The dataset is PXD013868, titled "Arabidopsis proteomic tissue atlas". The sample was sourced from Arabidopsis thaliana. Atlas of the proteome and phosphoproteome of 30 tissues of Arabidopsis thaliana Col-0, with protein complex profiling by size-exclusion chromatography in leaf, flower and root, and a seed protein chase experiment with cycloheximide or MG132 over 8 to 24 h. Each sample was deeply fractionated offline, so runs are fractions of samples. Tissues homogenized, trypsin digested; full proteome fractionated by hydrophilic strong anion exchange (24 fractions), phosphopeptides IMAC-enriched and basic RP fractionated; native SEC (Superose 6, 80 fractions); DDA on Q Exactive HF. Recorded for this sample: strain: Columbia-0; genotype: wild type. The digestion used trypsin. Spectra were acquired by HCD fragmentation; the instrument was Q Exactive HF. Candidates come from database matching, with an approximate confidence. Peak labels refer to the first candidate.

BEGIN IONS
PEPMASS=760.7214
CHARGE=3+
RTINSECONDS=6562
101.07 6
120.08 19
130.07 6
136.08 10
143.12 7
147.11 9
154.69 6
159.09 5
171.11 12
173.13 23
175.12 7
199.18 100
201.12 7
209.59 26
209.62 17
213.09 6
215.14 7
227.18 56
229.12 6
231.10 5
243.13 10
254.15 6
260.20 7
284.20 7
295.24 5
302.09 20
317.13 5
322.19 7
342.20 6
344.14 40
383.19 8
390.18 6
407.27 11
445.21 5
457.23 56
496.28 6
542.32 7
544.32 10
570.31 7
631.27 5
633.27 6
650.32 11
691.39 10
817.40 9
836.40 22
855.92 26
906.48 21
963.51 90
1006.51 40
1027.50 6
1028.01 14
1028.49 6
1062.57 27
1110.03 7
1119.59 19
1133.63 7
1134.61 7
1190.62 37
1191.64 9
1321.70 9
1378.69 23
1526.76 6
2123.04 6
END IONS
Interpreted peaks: 199.18: a2 | 963.51: y9 | 457.23: b4 | 227.18: b2 | 344.14: int. LDD | 1190.62: y12 | 1062.57: y10 | 855.92: y18++ | 1378.69: y14 | 906.48: y8 | 120.08: F immonium | 171.11: int. IG | 407.27: y3 | 544.32: y4 | 691.39: y5 | 1321.70: y13 | 147.11: y1 | 1133.63: y11 | 143.12: int. IG-CO | 201.12: int. LD-CO | 542.32: a5 | 260.20: y2 | 570.31: b5 | 1027.50: y21++ | 342.20: b3 | 229.12: int. LD | 317.13: int. GMGA
Putative peptide: ILDDIGGAFGMGAVGGSAFHFIK
Assignment confidence: confident, 99%
Modified residues: none | Cleavages seen: 16 of 22 | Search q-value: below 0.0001 | Measured neutral mass: 2279.142 Da